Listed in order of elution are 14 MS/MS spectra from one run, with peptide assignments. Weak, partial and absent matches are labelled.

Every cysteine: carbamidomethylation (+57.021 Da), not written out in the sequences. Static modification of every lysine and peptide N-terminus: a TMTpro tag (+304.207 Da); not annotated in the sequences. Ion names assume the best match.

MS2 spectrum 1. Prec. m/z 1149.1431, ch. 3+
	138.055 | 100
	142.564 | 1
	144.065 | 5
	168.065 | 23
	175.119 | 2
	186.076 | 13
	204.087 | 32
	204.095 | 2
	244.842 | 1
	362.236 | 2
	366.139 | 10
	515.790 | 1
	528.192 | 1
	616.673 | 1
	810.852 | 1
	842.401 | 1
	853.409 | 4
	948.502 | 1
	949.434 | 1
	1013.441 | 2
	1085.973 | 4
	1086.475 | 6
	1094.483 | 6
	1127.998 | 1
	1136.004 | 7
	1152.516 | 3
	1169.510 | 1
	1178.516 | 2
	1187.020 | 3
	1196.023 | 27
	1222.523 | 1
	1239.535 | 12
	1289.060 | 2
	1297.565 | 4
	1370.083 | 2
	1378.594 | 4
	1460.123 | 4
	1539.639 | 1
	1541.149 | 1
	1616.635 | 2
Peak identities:
- y1, 175.119
- y7, 853.409
- y8, 1013.441
- y10, 1239.535
- b1, 362.236
- b6, 949.434
- ox HexNAc fragment, 138.055
- ox HexNAc fragment, 144.065
- ox HexNAc-2H2O, 168.065
- ox HexNAc-H2O, 186.076
- ox HexNAc, 204.087
- ox HexHexNAc, 366.139
- ox Hex2HexNAc, 528.192
- Y0++, 1094.483
- Y1++, 1196.023
- Y2++, 1297.565
- Y3++, 1378.594
Rank 1: GPN[Glycan:HexNAc3Hex4]CSEPECPGNCHLR [90%]
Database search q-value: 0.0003

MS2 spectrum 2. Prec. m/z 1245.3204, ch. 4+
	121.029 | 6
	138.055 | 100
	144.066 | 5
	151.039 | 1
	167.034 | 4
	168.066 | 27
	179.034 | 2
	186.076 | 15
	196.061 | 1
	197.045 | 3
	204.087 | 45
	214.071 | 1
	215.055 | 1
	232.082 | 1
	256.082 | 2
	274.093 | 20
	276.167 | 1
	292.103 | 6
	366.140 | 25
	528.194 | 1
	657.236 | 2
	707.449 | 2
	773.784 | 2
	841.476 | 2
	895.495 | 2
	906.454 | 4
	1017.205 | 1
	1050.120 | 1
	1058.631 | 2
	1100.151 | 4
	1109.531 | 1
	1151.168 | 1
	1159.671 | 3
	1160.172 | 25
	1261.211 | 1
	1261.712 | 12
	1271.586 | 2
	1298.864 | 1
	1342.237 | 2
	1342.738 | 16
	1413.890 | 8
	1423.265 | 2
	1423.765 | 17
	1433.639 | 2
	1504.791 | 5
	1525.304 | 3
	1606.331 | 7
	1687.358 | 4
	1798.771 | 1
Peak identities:
- y2, 276.167
- b3, 1298.864
- b4, 1413.890
- b4++, 707.449
- ox HexNAc fragment, 138.055
- ox HexNAc fragment, 144.066
- ox HexNAc-2H2O, 168.066
- ox HexNAc-H2O, 186.076
- ox HexNAc, 204.087
- ox NeuAc-H2O, 274.093
- ox NeuAc, 292.103
- ox HexHexNAc, 366.140
- ox Hex2HexNAc, 528.194
- ox HexHexNAcNeuAc, 657.236
- Y1+++, 773.784
- Y2+++, 841.476
- Y3+++, 895.495
- Y0++, 1058.631
- Y1++, 1160.172
- Y2++, 1261.712
- Y3++, 1342.738
- Y4++, 1423.765
- Y5++, 1504.791
Rank 1: KKEDALN[Glycan:HexNAc5Hex6NeuAc3]ETR at M+1 [90%]
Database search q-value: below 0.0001

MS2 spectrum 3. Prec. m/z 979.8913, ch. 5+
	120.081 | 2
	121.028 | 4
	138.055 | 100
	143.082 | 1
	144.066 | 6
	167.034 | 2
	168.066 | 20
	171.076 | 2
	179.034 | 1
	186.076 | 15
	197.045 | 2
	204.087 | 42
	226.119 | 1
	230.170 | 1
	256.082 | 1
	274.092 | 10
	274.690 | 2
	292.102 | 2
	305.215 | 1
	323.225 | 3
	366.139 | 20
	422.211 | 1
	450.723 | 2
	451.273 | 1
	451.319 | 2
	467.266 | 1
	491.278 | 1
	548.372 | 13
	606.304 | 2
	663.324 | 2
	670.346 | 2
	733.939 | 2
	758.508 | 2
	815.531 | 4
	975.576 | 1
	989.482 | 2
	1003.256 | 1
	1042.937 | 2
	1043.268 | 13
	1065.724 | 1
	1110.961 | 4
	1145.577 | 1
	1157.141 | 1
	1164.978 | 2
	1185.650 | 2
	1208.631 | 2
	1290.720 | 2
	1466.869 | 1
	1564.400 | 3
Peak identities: -
Rank 1: no peptide assigned

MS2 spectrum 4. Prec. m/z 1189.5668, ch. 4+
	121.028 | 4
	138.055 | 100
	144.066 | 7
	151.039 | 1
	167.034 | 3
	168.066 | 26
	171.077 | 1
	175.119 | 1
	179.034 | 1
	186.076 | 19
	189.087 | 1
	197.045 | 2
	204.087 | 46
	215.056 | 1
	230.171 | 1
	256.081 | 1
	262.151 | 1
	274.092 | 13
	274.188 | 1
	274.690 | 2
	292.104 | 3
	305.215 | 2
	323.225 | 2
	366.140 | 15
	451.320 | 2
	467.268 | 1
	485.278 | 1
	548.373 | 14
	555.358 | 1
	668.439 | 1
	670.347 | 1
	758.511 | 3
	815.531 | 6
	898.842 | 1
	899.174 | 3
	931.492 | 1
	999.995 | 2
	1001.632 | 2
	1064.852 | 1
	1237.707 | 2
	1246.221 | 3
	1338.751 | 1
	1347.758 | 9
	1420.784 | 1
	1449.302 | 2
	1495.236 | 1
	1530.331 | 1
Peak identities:
- y1, 451.320
- y2, 548.373
- y2++, 274.690
- y4, 758.511
- y5, 815.531
- y7, 1001.632
- b2, 555.358
- b3, 668.439
- ox HexNAc fragment, 138.055
- ox HexNAc fragment, 144.066
- ox HexNAc-2H2O, 168.066
- ox HexNAc-H2O, 186.076
- ox HexNAc, 204.087
- ox NeuAc-H2O, 274.092
- ox NeuAc, 292.104
- ox HexHexNAc, 366.140
- Y1+++, 898.842
- Y0++, 1246.221
- Y1++, 1347.758
- Y1+Fuc++, 1420.784
- Y2++, 1449.302
- Y3++, 1530.331
- cleaved tag, 305.215
- Y1+++ M+1, 899.174
Rank 1: LHINHNN[Glycan:HexNAc5Hex5Fuc1NeuAc1]LTESVGPLPK at M+1 [90%]
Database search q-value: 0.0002

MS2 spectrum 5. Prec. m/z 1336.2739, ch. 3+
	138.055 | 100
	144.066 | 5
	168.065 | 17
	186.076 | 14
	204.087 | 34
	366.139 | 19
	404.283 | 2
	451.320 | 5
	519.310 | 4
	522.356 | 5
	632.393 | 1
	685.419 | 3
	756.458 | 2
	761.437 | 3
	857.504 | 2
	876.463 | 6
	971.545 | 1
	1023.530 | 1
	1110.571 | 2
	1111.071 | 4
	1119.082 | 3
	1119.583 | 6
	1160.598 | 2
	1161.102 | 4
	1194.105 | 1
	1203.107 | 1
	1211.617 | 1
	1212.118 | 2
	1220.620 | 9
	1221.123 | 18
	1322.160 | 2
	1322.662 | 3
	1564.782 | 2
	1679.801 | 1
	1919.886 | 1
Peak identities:
- y1, 451.320
- y2, 522.356
- y3, 685.419
- y4, 756.458
- y5, 857.504
- y6, 971.545
- b1, 404.283
- b2, 519.310
- b3, 632.393
- b4, 761.437
- b5, 876.463
- b6, 1023.530
- ox HexNAc fragment, 138.055
- ox HexNAc fragment, 144.066
- ox HexNAc-2H2O, 168.065
- ox HexNAc-H2O, 186.076
- ox HexNAc, 204.087
- ox HexHexNAc, 366.139
- Y0++, 1119.082
- Y1++, 1220.620
- Y2++, 1322.160
- Y0++ M+1, 1119.583
- Y1++ M+1, 1221.123
- Y2++ M+1, 1322.662
Rank 1: VDLEDFENNTAYAK carrying about 1769 Da of N-glycan of unsettled composition, taking the precursor as the M+1 isotope peak [90%]

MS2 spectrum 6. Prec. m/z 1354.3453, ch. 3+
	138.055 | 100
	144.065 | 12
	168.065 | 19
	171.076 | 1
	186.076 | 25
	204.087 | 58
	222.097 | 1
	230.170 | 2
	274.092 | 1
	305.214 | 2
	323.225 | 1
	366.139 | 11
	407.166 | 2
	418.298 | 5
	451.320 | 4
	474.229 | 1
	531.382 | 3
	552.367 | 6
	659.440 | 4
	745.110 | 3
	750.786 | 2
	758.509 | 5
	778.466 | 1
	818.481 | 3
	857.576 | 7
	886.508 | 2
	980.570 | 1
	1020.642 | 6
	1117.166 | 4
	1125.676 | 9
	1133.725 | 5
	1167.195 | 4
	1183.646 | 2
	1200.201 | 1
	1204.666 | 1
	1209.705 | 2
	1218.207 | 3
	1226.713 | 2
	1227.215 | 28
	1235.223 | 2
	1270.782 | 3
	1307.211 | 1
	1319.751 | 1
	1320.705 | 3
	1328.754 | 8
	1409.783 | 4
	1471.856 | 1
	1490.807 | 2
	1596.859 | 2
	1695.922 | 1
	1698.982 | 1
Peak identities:
- y1, 451.320
- y2, 552.367
- y6, 980.570
- b1, 418.298
- b2, 531.382
- b3, 659.440
- b4, 758.509
- b5, 857.576
- b6, 1020.642
- b7, 1133.725
- b8, 1270.782
- b10, 1471.856
- b12, 1698.982
- ox HexNAc fragment, 138.055
- ox HexNAc fragment, 144.065
- ox HexNAc-2H2O, 168.065
- ox HexNAc-H2O, 186.076
- ox HexNAc, 204.087
- ox HexHexNAc, 366.139
- Y0+++, 750.786
- Y1+++, 818.481
- Y0++, 1125.676
- Y1++, 1227.215
- Y2++, 1328.754
- Y3++, 1409.783
- Y4++, 1490.807
- cleaved tag, 305.214
Rank 1: LLQVVYLHSNNITK, glycosylated (about 1810 Da of glycan, composition uncertain), taking the precursor as the M+1 isotope peak [90%]

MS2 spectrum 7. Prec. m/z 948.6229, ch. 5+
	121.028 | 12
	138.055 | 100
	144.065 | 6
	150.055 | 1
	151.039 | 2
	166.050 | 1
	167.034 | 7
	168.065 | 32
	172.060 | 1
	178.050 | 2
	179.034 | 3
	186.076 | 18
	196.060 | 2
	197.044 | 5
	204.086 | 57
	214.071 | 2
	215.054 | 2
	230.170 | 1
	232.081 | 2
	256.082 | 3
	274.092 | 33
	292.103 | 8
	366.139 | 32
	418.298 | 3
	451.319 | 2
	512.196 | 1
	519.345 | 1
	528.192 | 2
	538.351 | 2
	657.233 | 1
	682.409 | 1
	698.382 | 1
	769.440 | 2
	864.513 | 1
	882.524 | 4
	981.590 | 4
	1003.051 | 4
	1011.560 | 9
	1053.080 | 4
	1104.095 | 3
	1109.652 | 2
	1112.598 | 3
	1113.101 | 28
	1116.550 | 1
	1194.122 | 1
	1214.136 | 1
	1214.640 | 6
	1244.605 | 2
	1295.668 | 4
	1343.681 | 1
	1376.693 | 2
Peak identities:
- y1, 451.319
- y2, 538.351
- y3, 698.382
- b1, 418.298
- b2, 519.345
- b3, 682.409
- b4, 769.440
- b5, 882.524
- b6, 981.590
- b7, 1109.652
- b5-H2O, 864.513
- ox HexNAc fragment, 138.055
- ox HexNAc fragment, 144.065
- ox HexNAc-2H2O, 168.065
- ox HexNAc-H2O, 186.076
- ox HexNAc, 204.086
- ox NeuAc-H2O, 274.092
- ox NeuAc, 292.103
- ox HexHexNAc, 366.139
- ox HexHexNAcFuc, 512.196
- ox Hex2HexNAc, 528.192
- ox HexHexNAcNeuAc, 657.233
- Y0++, 1011.560
- Y1++, 1113.101
- Y2++, 1214.640
- Y3++, 1295.668
- Y4++, 1376.693
Rank 1: ITYSIVQTN[Glycan:HexNAc5Hex6Fuc1NeuAc2]CSK at M+1 [90%]
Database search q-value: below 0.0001

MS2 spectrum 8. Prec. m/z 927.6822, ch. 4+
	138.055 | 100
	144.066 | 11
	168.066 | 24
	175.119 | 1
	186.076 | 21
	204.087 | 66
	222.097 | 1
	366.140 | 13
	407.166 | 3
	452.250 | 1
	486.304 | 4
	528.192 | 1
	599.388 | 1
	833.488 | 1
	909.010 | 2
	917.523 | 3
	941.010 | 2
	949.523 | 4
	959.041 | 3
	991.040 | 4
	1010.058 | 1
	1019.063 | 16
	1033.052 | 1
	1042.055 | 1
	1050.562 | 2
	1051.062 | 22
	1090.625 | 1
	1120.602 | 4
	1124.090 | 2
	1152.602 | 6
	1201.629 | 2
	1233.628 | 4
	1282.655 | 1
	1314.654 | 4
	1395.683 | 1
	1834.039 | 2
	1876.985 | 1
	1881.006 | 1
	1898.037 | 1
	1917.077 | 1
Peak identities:
- y1, 175.119
- y4, 486.304
- y5, 599.388
- y7, 833.488
- y10, 1090.625
- b1, 452.250
- ox HexNAc fragment, 138.055
- ox HexNAc fragment, 144.066
- ox HexNAc-2H2O, 168.066
- ox HexNAc-H2O, 186.076
- ox HexNAc, 204.087
- ox HexHexNAc, 366.140
- ox Hex2HexNAc, 528.192
- Y0++, 949.523
- Y1++, 1051.062
- Y1+Fuc++, 1124.090
- Y3++, 1233.628
- Y4++, 1314.654
- Y5++, 1395.683
- Y0, 1898.037
Rank 1: M[Oxidation]IEN[Glycan:HexNAc5Hex4Fuc1]GSLSFLPTLR [90%]
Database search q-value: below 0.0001

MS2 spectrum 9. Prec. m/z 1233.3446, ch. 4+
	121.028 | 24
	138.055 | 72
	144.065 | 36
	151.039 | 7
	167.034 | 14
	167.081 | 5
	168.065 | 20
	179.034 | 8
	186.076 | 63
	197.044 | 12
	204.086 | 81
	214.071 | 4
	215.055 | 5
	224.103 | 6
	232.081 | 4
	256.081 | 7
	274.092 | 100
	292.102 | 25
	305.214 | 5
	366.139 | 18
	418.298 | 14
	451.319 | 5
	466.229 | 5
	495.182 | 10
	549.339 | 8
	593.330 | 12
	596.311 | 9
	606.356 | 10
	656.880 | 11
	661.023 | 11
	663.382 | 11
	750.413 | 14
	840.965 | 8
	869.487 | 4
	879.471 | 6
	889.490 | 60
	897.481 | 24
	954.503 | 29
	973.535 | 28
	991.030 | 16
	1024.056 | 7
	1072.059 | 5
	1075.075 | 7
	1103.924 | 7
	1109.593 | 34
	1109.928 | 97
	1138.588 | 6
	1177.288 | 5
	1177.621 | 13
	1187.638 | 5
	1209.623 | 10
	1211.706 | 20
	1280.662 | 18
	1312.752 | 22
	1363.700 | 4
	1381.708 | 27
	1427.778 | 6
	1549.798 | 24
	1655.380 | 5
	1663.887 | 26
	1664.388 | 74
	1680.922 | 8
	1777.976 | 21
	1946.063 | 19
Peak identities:
- y1, 451.319
- y8, 1211.706
- y8++, 606.356
- y9, 1312.752
- y9++, 656.880
- y10, 1427.778
- y13, 1680.922
- y13++, 840.965
- y14, 1777.976
- y14++, 889.490
- y14+++, 593.330
- y16, 1946.063
- y16++, 973.535
- y17++, 1024.056
- b1, 418.298
- b2, 549.339
- b3, 663.382
- b4, 750.413
- b5, 897.481
- b6, 954.503
- b8, 1138.588
- b9, 1209.623
- b10, 1280.662
- b11, 1381.708
- b13, 1549.798
- y13-NH3, 1663.887
- b5-H2O, 879.471
- b11-H2O, 1363.700
- a5, 869.487
- ox HexNAc fragment, 138.055
- ox HexNAc fragment, 144.065
- ox HexNAc-2H2O, 168.065
- ox HexNAc-H2O, 186.076
- ox HexNAc, 204.086
- ox NeuAc-H2O, 274.092
- ox NeuAc, 292.102
- ox HexHexNAc, 366.139
- Y0+++, 1109.593
- Y1+++, 1177.288
- int PPGVD, 466.229
- cleaved tag, 305.214
- Y0+++ M+1, 1109.928
- Y1+++ M+1, 1177.621
Rank 1: IMNSFGPSAATPAPPGVDTPPPSRPEK plus O-linked sugar of composition HexNAc2Hex2NeuAc3 (+1603.551 Da), site not determined [90%]

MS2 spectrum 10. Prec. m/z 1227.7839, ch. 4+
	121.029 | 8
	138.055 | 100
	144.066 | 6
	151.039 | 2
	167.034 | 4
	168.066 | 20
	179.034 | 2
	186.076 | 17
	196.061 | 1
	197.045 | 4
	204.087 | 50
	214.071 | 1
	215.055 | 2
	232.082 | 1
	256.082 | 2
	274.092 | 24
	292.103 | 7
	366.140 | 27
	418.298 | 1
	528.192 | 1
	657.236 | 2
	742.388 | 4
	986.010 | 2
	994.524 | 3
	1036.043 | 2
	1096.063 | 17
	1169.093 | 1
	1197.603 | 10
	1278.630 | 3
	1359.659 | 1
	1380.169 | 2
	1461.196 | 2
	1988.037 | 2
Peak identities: -
Rank 1: not identified

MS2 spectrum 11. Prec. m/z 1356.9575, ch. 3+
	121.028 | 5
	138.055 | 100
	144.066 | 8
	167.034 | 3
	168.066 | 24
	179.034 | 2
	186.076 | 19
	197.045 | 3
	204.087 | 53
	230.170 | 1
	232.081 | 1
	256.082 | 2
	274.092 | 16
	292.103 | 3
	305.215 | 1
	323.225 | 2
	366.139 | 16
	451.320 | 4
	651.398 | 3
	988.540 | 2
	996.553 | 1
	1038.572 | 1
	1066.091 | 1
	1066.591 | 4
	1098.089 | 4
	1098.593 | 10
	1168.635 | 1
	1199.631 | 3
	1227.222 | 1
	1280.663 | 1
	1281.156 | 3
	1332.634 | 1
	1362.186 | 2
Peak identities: -
Rank 1: no peptide assigned

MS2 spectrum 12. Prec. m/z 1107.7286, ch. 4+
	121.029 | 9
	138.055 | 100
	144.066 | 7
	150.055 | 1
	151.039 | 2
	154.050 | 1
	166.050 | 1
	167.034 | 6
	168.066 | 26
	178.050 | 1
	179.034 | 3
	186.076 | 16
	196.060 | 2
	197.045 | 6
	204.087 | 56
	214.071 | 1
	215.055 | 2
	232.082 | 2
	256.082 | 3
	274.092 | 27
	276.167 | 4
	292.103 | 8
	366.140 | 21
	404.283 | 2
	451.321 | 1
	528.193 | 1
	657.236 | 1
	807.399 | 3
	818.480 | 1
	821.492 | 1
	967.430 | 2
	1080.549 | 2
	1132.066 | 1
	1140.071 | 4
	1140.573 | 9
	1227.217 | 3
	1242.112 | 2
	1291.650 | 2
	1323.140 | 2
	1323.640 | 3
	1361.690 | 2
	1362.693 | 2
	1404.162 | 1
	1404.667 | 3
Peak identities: -
Rank 1: unknown

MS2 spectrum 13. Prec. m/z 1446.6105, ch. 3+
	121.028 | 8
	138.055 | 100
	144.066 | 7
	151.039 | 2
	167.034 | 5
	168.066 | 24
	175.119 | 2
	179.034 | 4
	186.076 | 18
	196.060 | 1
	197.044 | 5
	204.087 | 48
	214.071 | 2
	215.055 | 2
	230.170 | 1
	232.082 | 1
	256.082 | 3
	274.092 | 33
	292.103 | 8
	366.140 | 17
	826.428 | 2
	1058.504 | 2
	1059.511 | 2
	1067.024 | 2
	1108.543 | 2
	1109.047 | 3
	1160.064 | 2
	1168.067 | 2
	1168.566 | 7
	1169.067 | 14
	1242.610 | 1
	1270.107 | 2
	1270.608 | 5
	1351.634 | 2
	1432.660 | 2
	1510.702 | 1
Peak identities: -
Rank 1: unknown

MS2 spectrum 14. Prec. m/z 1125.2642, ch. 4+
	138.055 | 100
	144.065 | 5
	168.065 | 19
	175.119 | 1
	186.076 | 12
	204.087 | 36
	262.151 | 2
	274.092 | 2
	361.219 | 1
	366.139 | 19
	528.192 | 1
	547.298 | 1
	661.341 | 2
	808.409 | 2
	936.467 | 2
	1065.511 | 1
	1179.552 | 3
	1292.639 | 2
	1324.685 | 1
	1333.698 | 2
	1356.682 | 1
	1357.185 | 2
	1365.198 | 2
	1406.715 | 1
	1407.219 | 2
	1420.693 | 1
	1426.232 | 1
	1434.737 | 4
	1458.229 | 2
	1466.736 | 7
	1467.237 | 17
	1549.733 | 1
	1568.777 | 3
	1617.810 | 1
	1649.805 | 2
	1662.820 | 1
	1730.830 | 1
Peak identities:
- y1, 175.119
- y2, 262.151
- y3, 361.219
- y4, 547.298
- y5, 661.341
- y6, 808.409
- y7, 936.467
- y8, 1065.511
- y9, 1179.552
- y10, 1292.639
- y11, 1420.693
- y12, 1549.733
- y13, 1662.820
- ox HexNAc fragment, 138.055
- ox HexNAc fragment, 144.065
- ox HexNAc-2H2O, 168.065
- ox HexNAc-H2O, 186.076
- ox HexNAc, 204.087
- ox HexHexNAc, 366.139
- ox Hex2HexNAc, 528.192
- Y0++, 1365.198
- Y1++, 1466.736
- Y1++ M+1, 1467.237
Rank 1: M[Oxidation]LNTSSLLEQLNEQFNWVSR carrying about 1769 Da of N-glycan of unsettled composition [90%]

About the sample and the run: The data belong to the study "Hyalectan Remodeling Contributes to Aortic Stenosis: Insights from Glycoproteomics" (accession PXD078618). Sample: Homo sapiens. Experimental condition: material: aortic valve leaflet; extract: guanidine HCl extract, glycopeptide enriched (HILIC-Z); multiplexed groups: control valve, noncalcified and calcified regions of diseased valve, pooled reference. Protease used: trypsin. Spectra were recorded on Orbitrap Ascend using HCD fragmentation.